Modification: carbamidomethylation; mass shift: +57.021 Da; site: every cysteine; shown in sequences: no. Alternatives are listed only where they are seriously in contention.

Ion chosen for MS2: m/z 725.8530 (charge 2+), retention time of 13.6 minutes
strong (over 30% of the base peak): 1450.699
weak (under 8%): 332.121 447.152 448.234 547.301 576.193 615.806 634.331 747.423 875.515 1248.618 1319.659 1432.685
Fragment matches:
* 448.234 = y4
* 547.301 = y5 +V
* 634.331 = y6 +S
* 747.423 = y7 +L
* 875.515 = y8 +K
* 1248.618 = y11 +EDE
* 1319.659 = y12 +A
* 332.121 = b3 +MAE
* 447.152 = b4 +D
* 576.193 = b5 +E
* 615.806 = y11-H2O++
* 1450.699 = precursor
Peptide matches:
#1 MAEDEKLSVETAK | 99%
Modified residues: none; Formula: C60H103N15O24S; Precursor mass error: -7.3 ppm; Intensity explained: 97%; Residues the ladder does not order: E10-K13

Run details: Proteins were subjected to digestion with trypsin.